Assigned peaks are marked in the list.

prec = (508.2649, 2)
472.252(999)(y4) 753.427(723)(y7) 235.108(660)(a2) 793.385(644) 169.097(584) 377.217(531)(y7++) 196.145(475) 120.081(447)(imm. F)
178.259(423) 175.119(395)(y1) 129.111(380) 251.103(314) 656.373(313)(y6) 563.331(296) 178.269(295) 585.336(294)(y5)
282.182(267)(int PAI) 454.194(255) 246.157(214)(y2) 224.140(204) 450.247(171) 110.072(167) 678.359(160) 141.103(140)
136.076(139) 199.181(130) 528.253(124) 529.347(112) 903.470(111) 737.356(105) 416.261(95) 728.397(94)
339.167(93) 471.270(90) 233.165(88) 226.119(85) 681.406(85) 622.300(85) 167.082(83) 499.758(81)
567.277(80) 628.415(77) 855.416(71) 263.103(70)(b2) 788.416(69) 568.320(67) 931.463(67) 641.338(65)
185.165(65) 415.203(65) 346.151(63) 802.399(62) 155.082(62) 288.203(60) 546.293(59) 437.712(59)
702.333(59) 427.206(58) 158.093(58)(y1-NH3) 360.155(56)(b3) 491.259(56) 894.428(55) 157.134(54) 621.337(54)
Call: DFPAIPQ[Deamidated]AR
Est. probability: 0.98
Alternatives: none
Mods: deamidation on Q7; Formula: C46H70N12O14; Matched intensity: 40%; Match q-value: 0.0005; Source protein: Alpha-mannosidase protein (RHE_PF00487, Q2JYF9); Position in protein: 425-433; Observed mass: 1014.515 Da; Order not fixed by the main ion series: D1-F2, P6-Q7

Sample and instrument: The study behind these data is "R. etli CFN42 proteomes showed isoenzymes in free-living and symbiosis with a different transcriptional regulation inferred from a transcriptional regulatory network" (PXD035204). Derived from Rhizobium etli CFN 42. Sample conditions: strain: CFN42; material: free-living cells; setting: free-living culture; time: 6 h growth; medium: minimal medium with ammonium chloride and succinate. The proteins underwent trypsin digestion. The fragmentation method was HCD, and the measurements were made on LTQ.